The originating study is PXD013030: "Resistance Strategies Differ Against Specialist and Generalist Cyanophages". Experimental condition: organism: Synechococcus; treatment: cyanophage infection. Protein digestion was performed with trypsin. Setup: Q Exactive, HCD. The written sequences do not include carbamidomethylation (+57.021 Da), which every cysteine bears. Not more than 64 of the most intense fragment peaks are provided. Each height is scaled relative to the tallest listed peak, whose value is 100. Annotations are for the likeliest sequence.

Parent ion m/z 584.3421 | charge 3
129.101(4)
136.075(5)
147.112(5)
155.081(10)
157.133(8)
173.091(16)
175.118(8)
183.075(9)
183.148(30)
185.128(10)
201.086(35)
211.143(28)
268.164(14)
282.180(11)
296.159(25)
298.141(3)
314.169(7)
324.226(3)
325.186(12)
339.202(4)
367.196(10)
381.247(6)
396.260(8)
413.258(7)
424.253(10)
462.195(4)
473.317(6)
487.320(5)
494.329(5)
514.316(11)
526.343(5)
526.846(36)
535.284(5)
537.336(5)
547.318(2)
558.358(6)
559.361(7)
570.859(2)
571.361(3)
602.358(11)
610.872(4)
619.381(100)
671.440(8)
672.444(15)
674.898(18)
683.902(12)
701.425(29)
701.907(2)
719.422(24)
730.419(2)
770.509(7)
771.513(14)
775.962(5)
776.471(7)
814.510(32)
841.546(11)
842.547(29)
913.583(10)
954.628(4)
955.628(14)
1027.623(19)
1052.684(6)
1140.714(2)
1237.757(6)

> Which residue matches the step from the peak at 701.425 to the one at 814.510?
The interval measures 113.085 and matches leucine or isoleucine (L/I), residue mass 113.084.

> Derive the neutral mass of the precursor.
Mass (neutral) 1750.004 Da, computed as (m/z − 1.00728) × 3.

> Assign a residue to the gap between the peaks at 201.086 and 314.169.
Gap: 113.083 | Match: leucine or isoleucine (L/I) | Residue mass: 113.084

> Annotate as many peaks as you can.
y1 at 175.12, y4 at 473.32, y5 at 602.36, y6 at 701.43, y7 at 814.51, y8 at 913.58, y9 at 1027.62, y9++ at 514.32, y10 at 1140.71, y10++ at 570.86, y11 at 1237.76, y11++ at 619.38, y12++ at 683.90, y13++ at 719.42, y14++ at 775.96, b2 at 201.09, b3 at 314.17, y11-NH3++ at 610.87, y12-H2O++ at 674.90, b2-H2O at 183.08, b3-H2O at 296.16, b4-H2O at 367.20, a2 at 173.09, int AI-CO at 157.13, int AI at 185.13, int AEP at 298.14, int PLN at 325.19, int PLNV at 424.25, int PLNVI at 537.34

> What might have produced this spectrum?
EAIAEPLNVIVEAVKR
Confidence: 0.99
Next best: none
Likely interfering peptide: IPLAVLAGIAVK (2+), giving y1 at 147.11, b2 at 211.14, b3 at 324.23, y5 at 487.32, b5 at 494.33, y6 at 558.36, y7 at 671.44, y8 at 770.51, y9 at 841.55, y10 at 954.63